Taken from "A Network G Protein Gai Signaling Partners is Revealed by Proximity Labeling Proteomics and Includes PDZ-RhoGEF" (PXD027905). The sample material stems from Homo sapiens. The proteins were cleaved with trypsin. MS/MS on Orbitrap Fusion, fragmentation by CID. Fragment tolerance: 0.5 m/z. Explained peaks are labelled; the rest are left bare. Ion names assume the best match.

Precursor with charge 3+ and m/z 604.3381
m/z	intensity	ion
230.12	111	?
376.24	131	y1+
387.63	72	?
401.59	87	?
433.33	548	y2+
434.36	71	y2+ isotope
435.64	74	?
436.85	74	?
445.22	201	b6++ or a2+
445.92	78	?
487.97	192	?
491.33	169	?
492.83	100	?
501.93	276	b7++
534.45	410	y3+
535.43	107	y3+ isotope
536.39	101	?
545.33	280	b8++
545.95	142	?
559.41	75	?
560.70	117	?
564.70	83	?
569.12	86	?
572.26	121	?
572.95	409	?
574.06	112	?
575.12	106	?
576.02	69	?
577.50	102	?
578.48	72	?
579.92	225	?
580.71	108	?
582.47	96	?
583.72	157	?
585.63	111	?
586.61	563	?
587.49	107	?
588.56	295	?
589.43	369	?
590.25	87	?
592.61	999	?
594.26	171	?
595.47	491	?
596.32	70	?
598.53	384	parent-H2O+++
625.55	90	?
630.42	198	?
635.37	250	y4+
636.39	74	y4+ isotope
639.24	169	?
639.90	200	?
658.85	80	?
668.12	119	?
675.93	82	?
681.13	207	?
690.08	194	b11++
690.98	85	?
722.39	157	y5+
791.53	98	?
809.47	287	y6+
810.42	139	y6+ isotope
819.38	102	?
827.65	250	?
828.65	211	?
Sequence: (+229.16)-RSQNSSISSTTGK(+229.16)
Confidence in the match: secure, 99%
Could also be: n/a
Modified residues: a TMT 6/10/11-plex tag on the N-terminus and a TMT 6/10/11-plex tag on K13
Calculated monoisotopic mass: 1809.9950 Da
Precursor error: -1.4 ppm
Matched intensity: 30%
Bonds covered: 6 of 12
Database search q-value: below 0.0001
Source protein: Stonin-2 (STON2, Q8WXE9)
Precursor neutral mass: 1809.992 Da
Stretches of unproven order: R1-I7